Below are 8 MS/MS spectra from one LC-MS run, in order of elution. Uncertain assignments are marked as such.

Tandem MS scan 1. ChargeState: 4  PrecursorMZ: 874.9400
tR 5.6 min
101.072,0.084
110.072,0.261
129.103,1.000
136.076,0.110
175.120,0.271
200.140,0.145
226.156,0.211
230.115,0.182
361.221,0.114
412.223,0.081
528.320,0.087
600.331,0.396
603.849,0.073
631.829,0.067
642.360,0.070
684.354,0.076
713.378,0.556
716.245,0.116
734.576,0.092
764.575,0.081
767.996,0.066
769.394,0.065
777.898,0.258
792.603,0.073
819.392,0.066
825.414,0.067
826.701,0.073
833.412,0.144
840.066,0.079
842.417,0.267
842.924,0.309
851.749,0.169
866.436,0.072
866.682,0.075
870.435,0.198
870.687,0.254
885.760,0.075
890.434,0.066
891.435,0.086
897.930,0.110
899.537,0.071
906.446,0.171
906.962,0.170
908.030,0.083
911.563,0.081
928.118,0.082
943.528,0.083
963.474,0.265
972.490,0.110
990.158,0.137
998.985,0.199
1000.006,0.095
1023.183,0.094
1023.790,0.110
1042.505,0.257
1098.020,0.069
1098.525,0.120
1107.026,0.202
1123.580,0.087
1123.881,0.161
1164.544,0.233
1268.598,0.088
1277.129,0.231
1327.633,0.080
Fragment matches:
mz,ion
713.378,y13++
600.331,y11++
842.924,b16++
175.120,y1
842.417,y15++
963.474,y17++
777.898,y14++
1042.505,y19++
870.687,parent-NH3++++ isotope
1164.544,y21++
1277.129,y23++
226.156,int(PK)
1107.026,y20++
998.985,y18++
870.435,parent-NH3++++
230.115,int(TQ)
906.446,y16++
906.962,b17++
851.749,y23+++
200.140,b2
833.412,y15-H2O++
990.158,y27+++
1098.525,y20-NH3++
361.221,y3
897.930,y16-NH3++
1023.183,y28+++
1268.598,y23-NH3++
528.320,b5
101.072,imm Q
943.528,b9
928.118,y25+++
412.223,b4-NH3
1327.633,y24++
642.360,b12++
1098.020,y20-H2O++
819.392,y22+++
769.394,y14-NH3++
Peptide matches:
  KATQVGEKTPKDESANQEEPEARVPAQSESVR as its M+1 isotope [90%]
Calculated monoisotopic mass: 3494.7237 Da; Intensity explained: 66%; Cleavages seen: 19 of 31

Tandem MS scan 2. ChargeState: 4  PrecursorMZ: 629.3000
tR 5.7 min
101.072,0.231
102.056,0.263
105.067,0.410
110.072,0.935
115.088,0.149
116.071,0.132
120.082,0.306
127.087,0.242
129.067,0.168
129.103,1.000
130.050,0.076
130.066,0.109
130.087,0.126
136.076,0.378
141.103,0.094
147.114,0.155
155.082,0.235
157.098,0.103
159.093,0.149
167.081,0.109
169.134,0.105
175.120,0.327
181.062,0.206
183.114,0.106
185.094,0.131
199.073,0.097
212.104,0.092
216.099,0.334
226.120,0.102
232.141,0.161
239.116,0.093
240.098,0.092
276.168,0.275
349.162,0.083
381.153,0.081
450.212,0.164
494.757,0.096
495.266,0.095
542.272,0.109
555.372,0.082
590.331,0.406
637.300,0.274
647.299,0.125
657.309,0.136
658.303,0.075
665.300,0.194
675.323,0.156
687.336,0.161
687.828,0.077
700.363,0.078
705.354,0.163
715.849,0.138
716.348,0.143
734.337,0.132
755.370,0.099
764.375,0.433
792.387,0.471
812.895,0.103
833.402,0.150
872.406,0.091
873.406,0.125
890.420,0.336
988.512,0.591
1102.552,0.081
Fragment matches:
mz,ion
110.072,imm H
988.512,y9
792.387,y7
764.375,y15++
590.331,y5
890.420,b9
216.099,b2
175.120,y1
276.168,y2
102.056,imm E
127.087,int(GP-CO)
155.082,int(GP)
101.072,imm Q
665.300,b6
129.067,int(AG)
450.212,int(PNHT)
705.354,y6
687.336,y13++
833.402,b8
716.348,y14++ isotope
715.849,y14++
185.094,int(PS)
647.299,b6-H2O
167.081,int(PS-H2O)
542.272,y16+++
157.098,int(PS-CO)
812.895,y16++
226.120,int(QP)
755.370,y15-H2O++
199.073,b2-NH3
494.757,y9++
239.116,int(HT)
212.104,int(PN)
872.406,b9-H2O
349.162,int(PNH)
1102.552,y10
Peptide matches:
  SQPNHTPAGPPGPSSNPVSN[Deamidated]GKETR [90%]
Calculated monoisotopic mass: 2513.1895 Da; Intensity explained: 61%; Cleavages seen: 14 of 24

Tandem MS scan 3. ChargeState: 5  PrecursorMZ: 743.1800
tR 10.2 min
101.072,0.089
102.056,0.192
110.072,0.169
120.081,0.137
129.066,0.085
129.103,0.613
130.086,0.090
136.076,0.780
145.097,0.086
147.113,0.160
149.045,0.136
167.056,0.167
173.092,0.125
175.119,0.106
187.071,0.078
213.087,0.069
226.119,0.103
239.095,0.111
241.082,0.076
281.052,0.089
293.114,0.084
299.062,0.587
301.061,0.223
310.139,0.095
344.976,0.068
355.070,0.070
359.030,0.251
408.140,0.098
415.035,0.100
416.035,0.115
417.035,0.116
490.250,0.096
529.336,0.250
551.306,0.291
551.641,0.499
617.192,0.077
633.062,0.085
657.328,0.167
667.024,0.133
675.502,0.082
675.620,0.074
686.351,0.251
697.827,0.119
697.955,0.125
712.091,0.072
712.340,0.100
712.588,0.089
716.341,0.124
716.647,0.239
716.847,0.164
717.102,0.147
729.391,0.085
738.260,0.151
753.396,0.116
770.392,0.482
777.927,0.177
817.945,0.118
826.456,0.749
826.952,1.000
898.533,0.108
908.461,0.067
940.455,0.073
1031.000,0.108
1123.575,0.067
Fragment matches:
mz,ion
826.952,y16++ isotope
136.076,imm Y
826.456,y16++
129.103,y1-H2O
551.641,y16+++ isotope
770.392,b16++
551.306,y16+++
686.351,b14++
529.336,y5
102.056,imm E
777.927,y15++
147.113,y1
173.092,b2
817.945,y16-NH3++
898.533,y9
226.119,b3-H2O
408.140,int(YED)
490.250,b15+++
310.139,int(DPP)
130.086,y1-NH3
101.072,imm Q
145.097,a2
729.391,b7
908.461,b18++
Peptide matches:
  TAAKKNDKEAAGEGPALYEDPPDQKTSPSGKPATLK as its M+1 isotope [70%]
  TAAKKNDKEAAGEGPALYEDPPDQ[Deamidated]KTSPSGKPATLK [20%]

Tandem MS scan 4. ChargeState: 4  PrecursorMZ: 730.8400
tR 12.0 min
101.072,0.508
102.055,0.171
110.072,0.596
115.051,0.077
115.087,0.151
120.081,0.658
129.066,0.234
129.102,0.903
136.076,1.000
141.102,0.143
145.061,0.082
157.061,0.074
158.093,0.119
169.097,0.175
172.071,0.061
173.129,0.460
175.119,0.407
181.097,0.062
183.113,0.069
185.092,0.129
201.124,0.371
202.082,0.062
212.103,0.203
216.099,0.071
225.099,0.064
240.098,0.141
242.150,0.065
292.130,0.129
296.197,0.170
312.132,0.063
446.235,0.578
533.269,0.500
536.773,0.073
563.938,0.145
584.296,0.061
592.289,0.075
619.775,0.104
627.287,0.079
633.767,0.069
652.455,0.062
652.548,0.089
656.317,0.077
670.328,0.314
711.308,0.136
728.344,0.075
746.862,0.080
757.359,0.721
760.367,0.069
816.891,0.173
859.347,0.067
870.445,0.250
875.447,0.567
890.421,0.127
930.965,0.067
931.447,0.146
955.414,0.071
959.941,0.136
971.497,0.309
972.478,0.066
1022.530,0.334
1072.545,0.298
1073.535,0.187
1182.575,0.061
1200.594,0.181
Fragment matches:
mz,ion
136.076,imm Y
757.359,y7
110.072,imm H
446.235,y4
101.072,imm Q
533.269,y5
173.129,a2
175.119,y1
201.124,b2
670.328,y6
971.497,y9
1072.545,y10
870.445,y8
1200.594,y11
169.097,int(PA)
141.102,int(PA-CO)
292.130,int(YQ)
185.092,int(SP)
890.421,y16++
158.093,y1-NH3
656.317,y12-NH3++
592.289,y11-NH3++
536.773,y10++
216.099,int(SQ)
183.113,b2-H2O
225.099,int(HS)
312.132,int(HSS)
202.082,int(NS)
1182.575,y11-H2O
Peptide matches:
  LSQNSMHSSPASSNYQQTTISHSPSSR as its M+1 isotope [90%]
Calculated monoisotopic mass: 2918.3213 Da; Intensity explained: 58%; Cleavages seen: 11 of 26

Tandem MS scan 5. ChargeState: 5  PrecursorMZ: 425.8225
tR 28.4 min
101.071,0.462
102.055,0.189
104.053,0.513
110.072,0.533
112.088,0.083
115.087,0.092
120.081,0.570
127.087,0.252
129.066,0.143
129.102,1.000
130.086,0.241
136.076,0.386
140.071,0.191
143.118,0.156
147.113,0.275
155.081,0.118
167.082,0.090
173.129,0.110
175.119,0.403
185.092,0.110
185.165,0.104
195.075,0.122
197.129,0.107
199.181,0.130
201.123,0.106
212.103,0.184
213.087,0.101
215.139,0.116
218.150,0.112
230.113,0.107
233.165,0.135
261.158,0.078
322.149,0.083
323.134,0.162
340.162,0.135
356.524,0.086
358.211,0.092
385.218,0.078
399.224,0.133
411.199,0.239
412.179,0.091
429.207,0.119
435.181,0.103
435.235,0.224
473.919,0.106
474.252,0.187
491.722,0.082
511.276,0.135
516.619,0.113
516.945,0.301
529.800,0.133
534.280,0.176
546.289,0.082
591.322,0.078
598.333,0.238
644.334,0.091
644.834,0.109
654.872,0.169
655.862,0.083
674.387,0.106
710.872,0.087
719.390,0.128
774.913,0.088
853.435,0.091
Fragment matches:
mz,ion
129.102,y1-H2O
110.072,imm H
104.053,imm M
101.071,a1
147.113,y1
130.086,y1-NH3
411.199,b4-H2O
598.333,y9++
102.055,imm E
212.103,b2-H2O
654.872,y10++
340.162,b3-H2O
529.800,y8++
399.224,y9+++
719.390,y11++
429.207,b4
230.113,b2
674.387,y5
213.087,b2-NH3
412.179,b4-NH3
774.913,y12-NH3++
710.872,y11-NH3++
112.088,imm R-NH3
385.218,int(RVE)
Peptide matches:
  QTQAMQELHRVELEREK [99%]
Calculated monoisotopic mass: 2124.0746 Da; Intensity explained: 47%; Cleavages seen: 8 of 16

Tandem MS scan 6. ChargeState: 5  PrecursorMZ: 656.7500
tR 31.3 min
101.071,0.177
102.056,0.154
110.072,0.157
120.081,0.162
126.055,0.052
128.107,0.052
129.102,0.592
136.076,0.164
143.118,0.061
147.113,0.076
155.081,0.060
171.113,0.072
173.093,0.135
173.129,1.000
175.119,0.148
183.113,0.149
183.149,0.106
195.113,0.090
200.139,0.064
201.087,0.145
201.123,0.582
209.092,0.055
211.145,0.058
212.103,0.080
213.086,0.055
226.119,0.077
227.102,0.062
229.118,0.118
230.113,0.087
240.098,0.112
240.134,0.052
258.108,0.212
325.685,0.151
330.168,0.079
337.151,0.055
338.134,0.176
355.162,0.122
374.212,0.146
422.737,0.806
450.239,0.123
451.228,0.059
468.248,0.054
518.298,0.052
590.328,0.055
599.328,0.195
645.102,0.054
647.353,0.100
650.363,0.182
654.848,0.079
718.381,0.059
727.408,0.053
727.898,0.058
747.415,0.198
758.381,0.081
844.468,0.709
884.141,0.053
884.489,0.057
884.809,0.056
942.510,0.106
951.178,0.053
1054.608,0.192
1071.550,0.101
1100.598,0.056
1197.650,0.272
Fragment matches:
mz,ion
173.129,a2
129.102,y1-H2O
201.123,b2
1197.650,y10
258.108,int(AEG)
599.328,y10++
101.071,imm Q
102.056,imm E
183.113,b2-H2O
240.098,int(AEG-H2O)
647.353,y17+++
654.848,y11-NH3++
330.168,b3
147.113,y1
1100.598,y9
590.328,y10-H2O++
727.408,y12++
884.141,y24+++
518.298,y4
Peptide matches:
  TVEVAEGEAVRTPQSVTAKQPPEIDKKNEK as its M+1 isotope [85%]
Calculated monoisotopic mass: 3277.7154 Da; Intensity explained: 41%; Cleavages seen: 9 of 29

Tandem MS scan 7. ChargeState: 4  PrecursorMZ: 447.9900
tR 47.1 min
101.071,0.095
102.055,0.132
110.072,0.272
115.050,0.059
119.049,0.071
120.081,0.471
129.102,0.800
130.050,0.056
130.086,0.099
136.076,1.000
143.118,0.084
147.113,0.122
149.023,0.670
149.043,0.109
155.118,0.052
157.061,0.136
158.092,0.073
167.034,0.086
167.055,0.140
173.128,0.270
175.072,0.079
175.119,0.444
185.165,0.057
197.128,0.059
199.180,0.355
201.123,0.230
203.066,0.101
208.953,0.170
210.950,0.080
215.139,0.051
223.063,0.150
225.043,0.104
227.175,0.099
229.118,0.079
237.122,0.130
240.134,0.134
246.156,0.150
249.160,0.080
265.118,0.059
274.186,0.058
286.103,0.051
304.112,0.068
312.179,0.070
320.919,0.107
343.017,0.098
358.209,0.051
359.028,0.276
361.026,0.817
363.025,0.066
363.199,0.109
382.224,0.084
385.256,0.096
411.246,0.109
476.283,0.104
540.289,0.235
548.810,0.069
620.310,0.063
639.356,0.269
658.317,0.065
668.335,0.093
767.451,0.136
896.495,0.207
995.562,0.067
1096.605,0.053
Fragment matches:
mz,ion
136.076,imm Y
175.119,y1
199.180,a2
110.072,imm H
639.356,y5
540.289,y4
896.495,y7
767.451,y6
102.055,imm E
411.246,y3
227.175,b2
158.092,y1-NH3
312.179,y2
548.810,y9++
304.112,int(SDT)
995.562,y8
1096.605,y9
286.103,int(SDT-H2O)
Peptide matches:
  ILSDTYTVEKVEVHR [90%]
Calculated monoisotopic mass: 1787.9418 Da; Intensity explained: 34%; Cleavages seen: 10 of 14

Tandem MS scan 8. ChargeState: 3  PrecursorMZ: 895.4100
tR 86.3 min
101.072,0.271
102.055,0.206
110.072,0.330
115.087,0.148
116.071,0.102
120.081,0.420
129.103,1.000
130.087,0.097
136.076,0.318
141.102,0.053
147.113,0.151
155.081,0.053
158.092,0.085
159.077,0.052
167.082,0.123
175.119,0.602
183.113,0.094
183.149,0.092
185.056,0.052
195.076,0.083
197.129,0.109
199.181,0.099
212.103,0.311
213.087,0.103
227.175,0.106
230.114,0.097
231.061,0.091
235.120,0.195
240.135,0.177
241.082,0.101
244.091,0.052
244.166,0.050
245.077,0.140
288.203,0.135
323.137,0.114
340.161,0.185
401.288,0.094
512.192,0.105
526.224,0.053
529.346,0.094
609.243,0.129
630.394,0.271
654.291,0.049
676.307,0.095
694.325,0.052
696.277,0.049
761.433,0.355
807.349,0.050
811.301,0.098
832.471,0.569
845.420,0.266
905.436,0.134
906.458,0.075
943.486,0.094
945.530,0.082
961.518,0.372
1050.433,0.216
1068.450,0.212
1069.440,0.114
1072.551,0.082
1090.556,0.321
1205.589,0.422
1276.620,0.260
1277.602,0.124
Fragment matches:
mz,ion
175.119,y1
832.471,y7
1205.589,y10
961.518,y8
761.433,y6
110.072,imm H
1090.556,y9
212.103,int(PN)
101.072,imm Q
630.394,y5
1276.620,y11
1050.433,b9-H2O
1068.450,b9
102.055,a1
235.120,int(PH)
340.161,int(PNQ)
240.135,b2-H2O
245.077,int(DE)
288.203,y2
609.243,int(PHMQD)
1277.602,y22++
227.175,int(II)
512.192,int(HMQD)
213.087,int(DP)
199.181,int(II-CO)
230.114,int(TQ)
676.307,b6-H2O
401.288,y3
529.346,y4
158.092,y1-NH3
1072.551,y9-H2O
526.224,int(PNQAD)
244.091,int(QD)
807.349,b7-H2O
Peptide matches:
  EKDSPHMQDPNQADEEAMTQIIR as its M+1 isotope [90%]
Calculated monoisotopic mass: 2682.2014 Da; Intensity explained: 62%; Cleavages seen: 13 of 22

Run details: The sample under study is from Homo sapiens. Recorded for this sample: material: peripheral blood mononuclear cells; treatment: inflammatory stimulation; extract: nuclear proteins; method: Q Exactive LC-MS/MS. Digestion: trypsin. The peptide ions were fragmented by HCD.